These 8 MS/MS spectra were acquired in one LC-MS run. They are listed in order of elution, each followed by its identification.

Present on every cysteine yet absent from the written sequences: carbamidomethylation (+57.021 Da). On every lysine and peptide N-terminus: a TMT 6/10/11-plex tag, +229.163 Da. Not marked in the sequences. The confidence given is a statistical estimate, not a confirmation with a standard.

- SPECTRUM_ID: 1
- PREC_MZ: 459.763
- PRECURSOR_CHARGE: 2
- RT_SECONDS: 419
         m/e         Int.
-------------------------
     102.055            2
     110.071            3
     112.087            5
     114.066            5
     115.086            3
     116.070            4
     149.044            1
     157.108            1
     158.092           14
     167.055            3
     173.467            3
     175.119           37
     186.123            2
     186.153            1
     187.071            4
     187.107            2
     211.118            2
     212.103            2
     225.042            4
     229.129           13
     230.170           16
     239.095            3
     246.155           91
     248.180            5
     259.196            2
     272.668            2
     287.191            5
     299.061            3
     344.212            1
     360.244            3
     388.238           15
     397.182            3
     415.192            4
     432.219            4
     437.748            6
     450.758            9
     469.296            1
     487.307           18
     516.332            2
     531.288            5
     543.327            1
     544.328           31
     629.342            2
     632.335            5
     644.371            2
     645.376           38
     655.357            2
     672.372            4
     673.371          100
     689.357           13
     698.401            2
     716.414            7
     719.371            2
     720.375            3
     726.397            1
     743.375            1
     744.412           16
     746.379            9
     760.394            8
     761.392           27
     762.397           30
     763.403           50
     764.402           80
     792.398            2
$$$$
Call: GTVGEAR
Reliability: secure
Next best: none close
Peaks accounted for: 102.055 is imm(E), 112.087 is imm(R-NH3), 157.108 is y1-H2O, 158.092 is y1-NH3, 175.119 is y1, 187.071 is internal GE, 229.129 is y2-NH3, 230.170 is cleaved tag, 246.155 is y2, 259.196 is a1, 287.191 is b1, 360.244 is a2, 388.238 is b2, 415.192 is y4-NH3, 432.219 is y4, 450.758 is p-H2O++, 469.296 is b3-H2O, 487.307 is b3, 516.332 is a4, 531.288 is y5, 544.328 is b4, 632.335 is y6, 645.376 is a5, 655.357 is b5-H2O, 673.371 is b5, 716.414 is a6, 726.397 is b6-H2O, 744.412 is b6

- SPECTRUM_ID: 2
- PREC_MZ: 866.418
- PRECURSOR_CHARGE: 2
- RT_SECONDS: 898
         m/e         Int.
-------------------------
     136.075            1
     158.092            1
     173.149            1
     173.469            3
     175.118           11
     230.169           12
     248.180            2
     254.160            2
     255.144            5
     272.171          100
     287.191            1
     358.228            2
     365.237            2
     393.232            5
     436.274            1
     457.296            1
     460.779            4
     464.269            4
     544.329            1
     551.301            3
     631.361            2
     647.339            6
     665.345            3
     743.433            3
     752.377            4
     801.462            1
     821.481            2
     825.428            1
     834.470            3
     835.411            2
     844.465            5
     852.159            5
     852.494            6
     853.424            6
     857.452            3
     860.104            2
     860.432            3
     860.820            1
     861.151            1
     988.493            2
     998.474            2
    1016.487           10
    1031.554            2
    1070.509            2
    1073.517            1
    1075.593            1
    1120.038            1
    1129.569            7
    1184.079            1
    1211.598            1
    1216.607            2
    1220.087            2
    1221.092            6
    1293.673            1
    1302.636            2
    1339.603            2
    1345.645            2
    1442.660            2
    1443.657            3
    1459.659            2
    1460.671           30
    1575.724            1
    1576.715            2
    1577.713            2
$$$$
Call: YASNSTYISEDPR
Reliability: secure
Next best: none close
Peaks accounted for: 136.075 is imm(Y), 158.092 is y1-NH3, 175.118 is y1, 230.169 is cleaved tag, 254.160 is y2-H2O, 255.144 is y2-NH3, 272.171 is y2, 365.237 is a1, 393.232 is b1, 436.274 is a2, 464.269 is b2, 551.301 is b3, 647.339 is b4-H2O, 665.345 is b4, 752.377 is b5, 825.428 is a6, 835.411 is b6-H2O, 853.424 is b6, 988.493 is a7, 998.474 is b7-H2O, 1016.487 is b7, 1129.569 is b8, 1216.607 is b9, 1339.603 is y12, 1345.645 is b10, 1442.660 is b11-H2O, 1443.657 is b11-NH3, 1460.671 is b11

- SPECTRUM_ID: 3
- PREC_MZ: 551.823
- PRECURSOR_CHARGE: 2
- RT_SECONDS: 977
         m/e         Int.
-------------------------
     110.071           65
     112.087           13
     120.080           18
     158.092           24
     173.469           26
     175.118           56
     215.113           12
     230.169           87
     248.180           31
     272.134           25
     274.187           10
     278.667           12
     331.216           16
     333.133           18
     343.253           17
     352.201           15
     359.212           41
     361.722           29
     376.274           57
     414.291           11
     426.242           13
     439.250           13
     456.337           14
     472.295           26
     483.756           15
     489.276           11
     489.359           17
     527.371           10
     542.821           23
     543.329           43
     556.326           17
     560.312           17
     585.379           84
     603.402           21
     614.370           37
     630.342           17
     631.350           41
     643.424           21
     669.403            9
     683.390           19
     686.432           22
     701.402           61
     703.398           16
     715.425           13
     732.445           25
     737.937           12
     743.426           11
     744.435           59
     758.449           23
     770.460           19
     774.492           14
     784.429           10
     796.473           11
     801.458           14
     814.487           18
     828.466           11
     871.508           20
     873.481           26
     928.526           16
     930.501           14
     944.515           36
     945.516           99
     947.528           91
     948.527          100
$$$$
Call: ELAASLGGR
Reliability: secure
Next best: none close
Peaks accounted for: 112.087 is imm(R-NH3), 158.092 is y1-NH3, 175.118 is y1, 215.113 is y2-NH3, 230.169 is cleaved tag, 272.134 is y3-NH3, 331.216 is a1, 359.212 is b1, 472.295 is b2, 489.276 is y5, 542.821 is p-H2O++, 543.329 is b3, 560.312 is y6, 614.370 is b4, 631.350 is y7, 683.390 is b5-H2O, 701.402 is b5, 744.435 is y8, 796.473 is b6-H2O, 814.487 is b6, 871.508 is b7, 928.526 is b8

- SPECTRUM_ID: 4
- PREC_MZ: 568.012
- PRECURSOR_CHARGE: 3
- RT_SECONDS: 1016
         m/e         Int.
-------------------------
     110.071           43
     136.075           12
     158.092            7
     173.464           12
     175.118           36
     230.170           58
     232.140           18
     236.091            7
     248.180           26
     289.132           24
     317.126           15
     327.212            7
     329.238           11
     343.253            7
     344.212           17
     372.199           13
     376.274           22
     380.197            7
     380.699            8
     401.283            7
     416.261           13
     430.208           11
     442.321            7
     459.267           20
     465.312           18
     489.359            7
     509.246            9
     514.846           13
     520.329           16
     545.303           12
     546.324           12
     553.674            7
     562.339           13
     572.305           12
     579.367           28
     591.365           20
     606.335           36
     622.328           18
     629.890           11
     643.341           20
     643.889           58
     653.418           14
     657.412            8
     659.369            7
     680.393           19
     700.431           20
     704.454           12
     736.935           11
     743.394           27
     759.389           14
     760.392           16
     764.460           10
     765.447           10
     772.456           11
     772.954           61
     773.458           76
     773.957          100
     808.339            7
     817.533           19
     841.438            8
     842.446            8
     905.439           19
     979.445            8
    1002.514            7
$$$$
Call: LKTQVEELQR
Reliability: secure
Next best: none close
Peaks accounted for: 158.092 is y1-NH3, 175.118 is y1, 230.170 is cleaved tag, 343.253 is b1, 401.283 is b3++, 416.261 is y3, 465.312 is b4++, 514.846 is b5++, 545.303 is y4, 562.339 is p-NH3+++, 579.367 is b6++, 643.889 is b7++, 680.393 is y9++, 700.431 is b8++, 764.460 is b9++, 1002.514 is y8

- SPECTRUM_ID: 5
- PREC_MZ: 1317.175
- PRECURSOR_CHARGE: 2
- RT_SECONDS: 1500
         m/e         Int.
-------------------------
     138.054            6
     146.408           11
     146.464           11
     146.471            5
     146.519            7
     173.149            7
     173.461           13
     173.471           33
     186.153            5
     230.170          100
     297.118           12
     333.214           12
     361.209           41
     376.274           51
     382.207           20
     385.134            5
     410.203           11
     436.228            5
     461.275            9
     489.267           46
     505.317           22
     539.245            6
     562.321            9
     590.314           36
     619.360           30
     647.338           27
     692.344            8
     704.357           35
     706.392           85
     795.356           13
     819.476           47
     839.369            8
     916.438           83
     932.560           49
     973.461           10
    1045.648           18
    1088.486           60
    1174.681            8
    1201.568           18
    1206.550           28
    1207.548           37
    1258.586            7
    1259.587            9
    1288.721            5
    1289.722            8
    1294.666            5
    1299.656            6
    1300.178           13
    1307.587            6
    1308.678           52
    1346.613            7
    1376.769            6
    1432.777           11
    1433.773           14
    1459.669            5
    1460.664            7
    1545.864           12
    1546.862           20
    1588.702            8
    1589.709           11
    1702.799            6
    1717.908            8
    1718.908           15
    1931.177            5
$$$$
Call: MQTGGPDGDLGSNEILLSNEK
Reliability: secure
Next best: none close
Peaks accounted for: 230.170 is cleaved tag, 333.214 is a1, 361.209 is b1, 376.274 is y1, 385.134 is internal PDGD, 461.275 is a2, 489.267 is b2, 505.317 is y2, 562.321 is a3, 590.314 is b3, 619.360 is y3, 647.338 is b4, 704.357 is b5, 706.392 is y4, 819.476 is y5, 916.438 is b7, 932.560 is y6, 973.461 is b8, 1045.648 is y7, 1088.486 is b9, 1174.681 is y8, 1201.568 is b10, 1258.586 is b11, 1259.587 is b11 M+1, 1288.721 is y9, 1289.722 is y9 M+1, 1432.777 is y11, 1433.773 is y11 M+1, 1459.669 is b13, 1460.664 is b13 M+1, 1545.864 is y12, 1546.862 is y12 M+1, 1588.702 is b14, 1589.709 is b14 M+1, 1717.908 is y14, 1718.908 is y14 M+1

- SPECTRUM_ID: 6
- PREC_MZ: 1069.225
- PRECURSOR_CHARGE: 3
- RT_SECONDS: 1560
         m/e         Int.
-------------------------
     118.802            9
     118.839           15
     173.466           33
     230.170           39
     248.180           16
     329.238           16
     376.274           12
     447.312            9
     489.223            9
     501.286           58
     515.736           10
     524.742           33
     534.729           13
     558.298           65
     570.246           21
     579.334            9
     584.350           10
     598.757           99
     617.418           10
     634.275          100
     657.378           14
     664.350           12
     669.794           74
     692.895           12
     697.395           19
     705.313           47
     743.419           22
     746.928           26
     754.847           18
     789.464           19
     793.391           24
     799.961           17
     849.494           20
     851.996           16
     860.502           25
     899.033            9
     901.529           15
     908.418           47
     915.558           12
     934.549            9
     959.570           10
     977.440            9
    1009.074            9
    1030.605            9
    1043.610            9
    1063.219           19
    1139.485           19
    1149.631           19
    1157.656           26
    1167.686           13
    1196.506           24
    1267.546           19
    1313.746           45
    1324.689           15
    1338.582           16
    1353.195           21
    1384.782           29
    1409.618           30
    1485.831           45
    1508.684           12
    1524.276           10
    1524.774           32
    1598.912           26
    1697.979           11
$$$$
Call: VGDYEDCAGAAAVVITAGVNQKPGQTR
Reliability: secure
Next best: none close
Peaks accounted for: 230.170 is cleaved tag, 329.238 is b1, 501.286 is b3, 558.298 is y5, 579.334 is y8++, 657.378 is y10++, 664.350 is b4, 692.895 is y11++, 743.419 is y12++, 793.391 is b5, 799.961 is y13++, 849.494 is y14++, 899.033 is y15++, 908.418 is b6, 915.558 is y6, 934.549 is y16++, 1043.610 is y7, 1063.219 is p-H2O+++, 1139.485 is b8, 1149.631 is y21++, 1157.656 is y8, 1196.506 is b9, 1267.546 is b10, 1313.746 is y10, 1324.689 is b22++, 1338.582 is b11, 1353.195 is y24++, 1384.782 is y11, 1409.618 is b12, 1485.831 is y12, 1508.684 is b13, 1598.912 is y13, 1697.979 is y14

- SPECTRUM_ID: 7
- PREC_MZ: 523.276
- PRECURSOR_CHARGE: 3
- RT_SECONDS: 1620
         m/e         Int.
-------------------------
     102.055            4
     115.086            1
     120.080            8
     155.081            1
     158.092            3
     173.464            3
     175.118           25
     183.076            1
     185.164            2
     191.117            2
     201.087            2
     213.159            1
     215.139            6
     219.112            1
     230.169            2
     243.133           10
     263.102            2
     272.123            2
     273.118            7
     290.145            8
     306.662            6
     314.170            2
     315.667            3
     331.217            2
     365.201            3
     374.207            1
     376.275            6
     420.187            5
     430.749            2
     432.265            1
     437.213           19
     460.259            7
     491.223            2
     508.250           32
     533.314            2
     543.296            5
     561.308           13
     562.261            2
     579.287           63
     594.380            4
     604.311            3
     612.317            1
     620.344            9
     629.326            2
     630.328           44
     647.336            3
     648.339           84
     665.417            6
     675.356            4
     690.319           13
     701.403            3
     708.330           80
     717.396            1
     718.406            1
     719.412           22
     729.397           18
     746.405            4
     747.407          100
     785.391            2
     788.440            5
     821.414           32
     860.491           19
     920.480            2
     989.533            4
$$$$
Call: TETSVIEAAFDR
Reliability: secure
Next best: none close
Peaks accounted for: 102.055 is imm(E), 120.080 is imm(F), 158.092 is y1-NH3, 175.118 is y1, 183.076 is internal EA-H2O, 185.164 is internal VI-CO, 201.087 is internal EA, 213.159 is internal VI, 215.139 is internal IE-CO, 219.112 is y3++, 230.169 is cleaved tag, 243.133 is internal IE, 263.102 is internal FD, 272.123 is internal EAA, 273.118 is y2-NH3, 290.145 is y2, 314.170 is internal IEA, 331.217 is b1, 420.187 is y3-NH3, 432.265 is a2, 437.213 is y3, 460.259 is b2, 491.223 is y4-NH3, 508.250 is y4, 533.314 is a3, 543.296 is b3-H2O, 561.308 is b3, 562.261 is y5-NH3, 579.287 is y5, 620.344 is a4, 630.328 is b4-H2O, 648.339 is b4, 690.319 is y6-H2O, 708.330 is y6, 719.412 is a5, 729.397 is b5-H2O, 747.407 is b5, 821.414 is y7, 860.491 is b6, 920.480 is y8, 989.533 is b7

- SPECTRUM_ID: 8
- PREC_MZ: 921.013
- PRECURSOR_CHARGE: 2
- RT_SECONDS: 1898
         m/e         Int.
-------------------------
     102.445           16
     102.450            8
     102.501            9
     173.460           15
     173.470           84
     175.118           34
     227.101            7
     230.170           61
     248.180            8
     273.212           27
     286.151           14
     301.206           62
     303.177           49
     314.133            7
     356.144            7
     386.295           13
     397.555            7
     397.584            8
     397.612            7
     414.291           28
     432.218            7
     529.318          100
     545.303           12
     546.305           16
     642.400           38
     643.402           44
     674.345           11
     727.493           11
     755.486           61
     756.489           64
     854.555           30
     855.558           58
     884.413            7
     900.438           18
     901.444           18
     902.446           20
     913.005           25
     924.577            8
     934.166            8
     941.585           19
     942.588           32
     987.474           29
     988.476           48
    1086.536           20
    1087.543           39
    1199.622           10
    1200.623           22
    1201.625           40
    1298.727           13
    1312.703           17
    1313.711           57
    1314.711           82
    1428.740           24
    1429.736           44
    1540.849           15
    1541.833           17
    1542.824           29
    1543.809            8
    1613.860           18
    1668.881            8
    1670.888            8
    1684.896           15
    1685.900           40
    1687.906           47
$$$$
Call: AIDLLVSPEELEQR
Reliability: secure
Next best: none close
Peaks accounted for: 175.118 is y1, 230.170 is cleaved tag, 273.212 is a1, 286.151 is y2-NH3, 301.206 is b1, 303.177 is y2, 314.133 is internal SPE, 356.144 is internal PEE, 386.295 is a2, 414.291 is b2, 432.218 is y3, 529.318 is b3, 545.303 is y4, 642.400 is b4, 674.345 is y5, 727.493 is a5, 755.486 is b5, 854.555 is b6, 900.438 is y7, 901.444 is y7 M+1, 902.446 is y7 M+2, 941.585 is b7, 987.474 is y8, 1086.536 is y9, 1199.622 is y10, 1312.703 is y11

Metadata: Organism(s): Thermochaetoides thermophila. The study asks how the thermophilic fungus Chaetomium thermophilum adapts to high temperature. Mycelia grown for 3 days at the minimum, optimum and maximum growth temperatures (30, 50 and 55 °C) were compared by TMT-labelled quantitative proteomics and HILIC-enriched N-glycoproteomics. Protease for the digest: trypsin. Acquired on Q Exactive Plus with HCD.